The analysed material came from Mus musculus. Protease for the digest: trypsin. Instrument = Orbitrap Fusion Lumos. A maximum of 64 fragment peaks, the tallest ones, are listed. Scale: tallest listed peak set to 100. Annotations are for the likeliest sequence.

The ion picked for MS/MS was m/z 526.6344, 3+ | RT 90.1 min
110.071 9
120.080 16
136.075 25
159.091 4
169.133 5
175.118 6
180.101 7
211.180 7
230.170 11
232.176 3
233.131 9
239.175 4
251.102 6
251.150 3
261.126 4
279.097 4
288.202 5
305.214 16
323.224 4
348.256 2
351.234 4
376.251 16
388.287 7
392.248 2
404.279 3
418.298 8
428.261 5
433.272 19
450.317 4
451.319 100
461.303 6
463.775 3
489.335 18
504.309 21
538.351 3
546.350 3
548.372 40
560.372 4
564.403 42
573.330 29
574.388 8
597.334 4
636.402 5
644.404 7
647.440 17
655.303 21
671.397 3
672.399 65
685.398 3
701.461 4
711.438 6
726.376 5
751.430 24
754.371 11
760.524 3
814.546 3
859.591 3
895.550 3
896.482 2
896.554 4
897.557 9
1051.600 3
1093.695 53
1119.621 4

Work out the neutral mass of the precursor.
By the relation M = (m/z − 1.00728) × 3, M is 1576.881 Da.

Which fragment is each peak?
y1: 451.319
y2: 564.403
y3: 711.438
b1: 433.272
b2: 504.309
b3: 655.303
b4: 754.371
y3-CH4SO: 647.440
y4-CH4SO: 760.524
y5-CH4SO: 859.591
a4: 726.376
tag ion: 305.214

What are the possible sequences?
[TMTpro]-QAC[Trioxidation]VLM[Oxidation]IK[TMTpro]
Estimated confidence: 90%

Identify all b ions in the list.
b1, b2, b3 and b4.

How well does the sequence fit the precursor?
theoretical_mz=526.6344; error=0.0 ppm.